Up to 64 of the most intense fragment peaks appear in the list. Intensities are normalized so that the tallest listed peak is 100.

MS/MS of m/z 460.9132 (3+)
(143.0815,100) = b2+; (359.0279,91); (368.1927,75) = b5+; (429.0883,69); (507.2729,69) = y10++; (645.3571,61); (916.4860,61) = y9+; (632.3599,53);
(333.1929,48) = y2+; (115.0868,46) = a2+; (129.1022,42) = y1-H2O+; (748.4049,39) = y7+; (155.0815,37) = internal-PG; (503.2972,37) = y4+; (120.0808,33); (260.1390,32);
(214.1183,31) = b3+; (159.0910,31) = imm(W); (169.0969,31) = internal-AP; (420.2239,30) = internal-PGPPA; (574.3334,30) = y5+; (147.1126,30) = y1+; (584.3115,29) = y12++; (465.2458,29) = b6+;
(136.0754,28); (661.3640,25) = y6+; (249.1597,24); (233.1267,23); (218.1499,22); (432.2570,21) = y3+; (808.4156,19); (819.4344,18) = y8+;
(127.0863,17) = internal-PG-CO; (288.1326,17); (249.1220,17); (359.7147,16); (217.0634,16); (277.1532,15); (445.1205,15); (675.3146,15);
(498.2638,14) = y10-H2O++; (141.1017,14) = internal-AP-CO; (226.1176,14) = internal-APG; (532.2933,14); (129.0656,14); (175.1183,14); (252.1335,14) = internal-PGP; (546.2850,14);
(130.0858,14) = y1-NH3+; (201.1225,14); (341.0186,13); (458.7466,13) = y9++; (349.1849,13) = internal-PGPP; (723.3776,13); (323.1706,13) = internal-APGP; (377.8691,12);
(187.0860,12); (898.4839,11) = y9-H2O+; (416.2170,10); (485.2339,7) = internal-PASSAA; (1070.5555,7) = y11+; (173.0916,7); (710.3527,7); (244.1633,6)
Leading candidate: AAAPGPPASSAAVWK
Est. probability: 99%
Bonds covered: 13 of 14; Taxon: Homo sapiens; Neutral mass: 1379.718 Da; Order not shown by the fragments: none

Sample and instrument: organism=Homo sapiens. Precursors were fragmented using HCD.